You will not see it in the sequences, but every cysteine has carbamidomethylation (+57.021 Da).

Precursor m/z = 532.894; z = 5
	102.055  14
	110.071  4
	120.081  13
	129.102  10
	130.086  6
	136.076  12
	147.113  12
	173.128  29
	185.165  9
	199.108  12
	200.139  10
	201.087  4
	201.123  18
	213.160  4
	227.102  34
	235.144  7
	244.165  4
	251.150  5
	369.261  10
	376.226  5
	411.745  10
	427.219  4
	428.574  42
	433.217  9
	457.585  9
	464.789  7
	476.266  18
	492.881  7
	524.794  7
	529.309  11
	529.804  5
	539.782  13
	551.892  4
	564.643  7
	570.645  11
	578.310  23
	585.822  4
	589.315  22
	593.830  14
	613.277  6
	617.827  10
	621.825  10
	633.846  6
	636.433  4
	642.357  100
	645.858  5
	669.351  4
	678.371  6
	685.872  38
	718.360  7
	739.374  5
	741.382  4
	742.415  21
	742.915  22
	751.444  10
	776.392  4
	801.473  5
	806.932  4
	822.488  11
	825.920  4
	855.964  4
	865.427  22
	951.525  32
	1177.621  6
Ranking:
1. VLRPGLDAEPELSPEEQRVLERK | 0.99
Modifications: none
Molecular formula: C115H194N34O38
Calculated monoisotopic mass: 2659.4293 Da
Protein: Protein cholesin (CHLSN, Q9BRJ6)
Protein positions: 47-69
Species: Homo sapiens
Precursor neutral mass: 2659.434 Da
Order not fixed by the main ion series: V1-L2, P4-D7, Q17-R22
Explained peaks: 102.055 = E immonium, 129.102 = y1-H2O, 130.086 = y1-NH3, 147.113 = y1, 173.128 = int LS-CO, 185.165 = a2, 199.108 = int EP-CO, 201.087 = int AE, 201.123 = int LS, 213.160 = b2, 227.102 = int EP, 369.261 = b3, 376.226 = b7^2+, 411.745 = b8^2+, 427.219 = int PELS, 428.574 = y10^3+, 457.585 = y11^3+, 464.789 = y7^2+, 476.266 = b9^2+, 524.794 = b10^2+, 529.309 = y8^2+, 570.645 = y14^3+, 589.315 = b11^2+, 593.830 = y9^2+, 633.846 = y10-NH3^2+, 642.357 = y10^2+, 645.858 = b12^2+, 685.872 = y11^2+, 739.374 = int PEEQRV, 742.415 = y12^2+, 742.915 = y12^2+ 13C, 751.444 = b7, 806.932 = y13^2+, 822.488 = b8, 951.525 = b9, 1177.621 = b11

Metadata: The sample was taken from Homo sapiens. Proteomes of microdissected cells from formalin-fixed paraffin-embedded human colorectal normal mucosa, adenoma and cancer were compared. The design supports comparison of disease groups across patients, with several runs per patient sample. The sample: material: colorectal tissue, microdissected cells (FFPE); clinical group: adenoma. Spectra were acquired by HCD fragmentation.